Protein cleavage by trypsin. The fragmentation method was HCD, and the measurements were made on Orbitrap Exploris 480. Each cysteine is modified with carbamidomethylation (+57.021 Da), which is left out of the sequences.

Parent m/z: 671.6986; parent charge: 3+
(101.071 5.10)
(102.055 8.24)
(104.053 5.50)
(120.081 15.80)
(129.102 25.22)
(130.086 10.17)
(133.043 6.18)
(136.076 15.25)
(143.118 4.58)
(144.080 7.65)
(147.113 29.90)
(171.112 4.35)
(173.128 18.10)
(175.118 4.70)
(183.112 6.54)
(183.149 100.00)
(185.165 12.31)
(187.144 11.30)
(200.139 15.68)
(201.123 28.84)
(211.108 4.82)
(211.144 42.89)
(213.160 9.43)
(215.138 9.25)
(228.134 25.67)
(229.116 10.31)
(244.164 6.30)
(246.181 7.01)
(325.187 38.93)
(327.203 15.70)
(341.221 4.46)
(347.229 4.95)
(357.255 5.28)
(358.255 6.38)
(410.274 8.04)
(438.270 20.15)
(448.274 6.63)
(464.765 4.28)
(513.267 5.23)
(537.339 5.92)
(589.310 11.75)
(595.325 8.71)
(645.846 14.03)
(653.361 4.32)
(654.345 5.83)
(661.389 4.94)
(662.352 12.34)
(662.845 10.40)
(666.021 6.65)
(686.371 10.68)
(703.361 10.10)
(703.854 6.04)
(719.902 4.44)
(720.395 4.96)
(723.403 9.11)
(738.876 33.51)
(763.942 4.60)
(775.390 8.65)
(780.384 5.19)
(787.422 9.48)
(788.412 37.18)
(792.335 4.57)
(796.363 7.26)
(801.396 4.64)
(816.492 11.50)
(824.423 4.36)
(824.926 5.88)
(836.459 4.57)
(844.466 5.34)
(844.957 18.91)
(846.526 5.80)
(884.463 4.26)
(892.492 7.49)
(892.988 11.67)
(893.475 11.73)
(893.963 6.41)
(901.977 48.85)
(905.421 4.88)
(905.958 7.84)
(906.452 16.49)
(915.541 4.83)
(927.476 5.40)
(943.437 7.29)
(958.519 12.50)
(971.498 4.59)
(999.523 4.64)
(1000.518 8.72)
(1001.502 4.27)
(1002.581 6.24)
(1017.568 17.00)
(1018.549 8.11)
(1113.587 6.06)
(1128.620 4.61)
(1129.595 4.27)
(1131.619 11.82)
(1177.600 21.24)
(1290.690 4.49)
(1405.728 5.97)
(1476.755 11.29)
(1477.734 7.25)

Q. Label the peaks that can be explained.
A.
mz,ion
147.113,y1+ +K
246.181,y2+ +V
347.229,y3+ +T
448.274,y4+ +T
661.389,y6+ +NV
1017.568,y10+
1177.600,y11+ +C
589.310,y11++
1290.690,y12+ +I
645.846,y12++
1405.728,y13+ +D
703.361,y13++
1476.755,y14+ +A
738.876,y14++
788.412,y15++ +V
844.957,y16++ +L
901.977,y17++ +N
958.519,y18++ +I
211.144,b2+ +PI
325.187,b3+ +N
438.270,b4+ +L
537.339,b5+ +V
723.403,b7+ +AD
884.463,b17++
129.102,y1-H2O+
130.086,y1-NH3+
893.475,y17-NH3++
824.926,b16-H2O++
183.149,a2+
410.274,a4+
666.021,precursor-NH3+++
143.118,int. VA-CO
171.112,int. VA
173.128,int. VT-CO
183.112,int. VT-H2O
185.165,int. LV-CO
200.139,int. IN-CO
201.123,int. VT
213.160,int. LV
228.134,int. IN
229.116,int. DI
327.203,int. NLV
341.221,int. INL
133.043,immonium C(cam)

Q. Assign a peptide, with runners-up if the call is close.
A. PINLVADICGNGKNVTTVK
How sure: very strong

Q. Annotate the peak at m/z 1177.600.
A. m/z 1177.600 is due to y11+, that is, the last 11 residues (CGNGKNVTTVK), charge 1+.